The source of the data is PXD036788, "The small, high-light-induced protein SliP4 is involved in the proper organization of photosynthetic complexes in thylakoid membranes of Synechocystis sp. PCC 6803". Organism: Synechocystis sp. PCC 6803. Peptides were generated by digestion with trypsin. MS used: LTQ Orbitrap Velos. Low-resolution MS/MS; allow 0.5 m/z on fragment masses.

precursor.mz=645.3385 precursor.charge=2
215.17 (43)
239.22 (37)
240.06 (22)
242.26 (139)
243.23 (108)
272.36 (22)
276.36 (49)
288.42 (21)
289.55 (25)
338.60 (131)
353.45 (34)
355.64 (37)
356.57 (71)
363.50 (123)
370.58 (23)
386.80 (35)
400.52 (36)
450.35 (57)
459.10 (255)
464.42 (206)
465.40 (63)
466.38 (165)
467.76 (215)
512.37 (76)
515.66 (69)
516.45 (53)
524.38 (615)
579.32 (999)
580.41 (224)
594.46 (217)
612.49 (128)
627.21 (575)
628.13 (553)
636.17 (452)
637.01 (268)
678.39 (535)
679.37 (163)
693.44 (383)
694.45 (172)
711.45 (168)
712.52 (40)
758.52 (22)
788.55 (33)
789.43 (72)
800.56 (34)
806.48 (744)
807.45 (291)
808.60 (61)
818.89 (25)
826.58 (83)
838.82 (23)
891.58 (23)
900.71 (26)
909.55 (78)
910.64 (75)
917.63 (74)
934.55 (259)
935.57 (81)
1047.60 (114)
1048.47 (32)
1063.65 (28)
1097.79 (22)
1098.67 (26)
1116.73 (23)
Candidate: MHSQKLVTAM[Oxidation]K, moderate, 80%; alternatively anything else, very low, 20%
Labelled peaks:
ion	m/z
y4	466.38
y8++	467.76
p-H2O++	636.17
y6	678.39
y6 13C	679.37
y7-H2O	788.55
y7-NH3	789.43
y7	806.48
y8	934.55
y8 13C	935.57